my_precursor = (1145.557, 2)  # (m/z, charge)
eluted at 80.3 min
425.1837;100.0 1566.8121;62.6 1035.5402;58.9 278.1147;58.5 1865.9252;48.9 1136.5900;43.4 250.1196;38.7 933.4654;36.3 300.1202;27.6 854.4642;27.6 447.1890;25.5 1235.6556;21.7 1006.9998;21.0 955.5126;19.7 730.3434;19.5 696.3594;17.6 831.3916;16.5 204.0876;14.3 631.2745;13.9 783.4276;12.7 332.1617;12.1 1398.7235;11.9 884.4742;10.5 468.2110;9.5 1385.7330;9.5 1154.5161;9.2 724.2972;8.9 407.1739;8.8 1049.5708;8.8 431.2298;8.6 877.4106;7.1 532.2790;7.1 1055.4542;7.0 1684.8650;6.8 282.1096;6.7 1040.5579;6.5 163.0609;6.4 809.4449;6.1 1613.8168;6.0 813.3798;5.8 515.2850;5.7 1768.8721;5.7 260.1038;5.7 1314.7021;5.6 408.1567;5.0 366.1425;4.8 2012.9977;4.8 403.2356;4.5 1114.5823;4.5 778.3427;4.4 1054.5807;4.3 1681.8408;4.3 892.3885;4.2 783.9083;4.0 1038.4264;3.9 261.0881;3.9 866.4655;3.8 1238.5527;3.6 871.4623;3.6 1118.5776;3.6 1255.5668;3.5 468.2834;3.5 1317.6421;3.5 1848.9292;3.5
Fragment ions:
mz,ion
696.36,y6
809.44,y7
1035.54,y9
1136.59,y10
1235.66,y11
1398.72,y12
1566.81,y14
783.91,y14++
1681.84,y15
1768.87,y16
1865.93,y17
933.47,y17++
2013.00,y18
1007.00,y18++
278.11,b2
425.18,b3
724.30,b6
892.39,b8
1055.45,b9
1154.52,b10
1255.57,b11
1118.58,y10-H2O
260.10,b2-H2O
261.09,b2-NH3
407.17,b3-H2O
408.16,b3-NH3
1038.43,b9-NH3
1238.55,b11-NH3
250.12,a2
282.11,int PSD-H2O
300.12,int PSD
332.16,int FPS
431.23,int PAYV
447.19,int FPSD
468.21,int PSDPA
468.28,int PEIK
532.28,int PAYVT
631.27,int PSDPAY
Suggested sequence: NYFPSDPAYVTPEIKDSLAY [99%]
Chemical formula: C107H152N22O34
Intensity explained: 76%
Neutral mass: 2289.099 Da

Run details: Peptides were produced with trypsin as the protease. The measurements used Q Exactive as the mass spectrometer and HCD for fragmentation.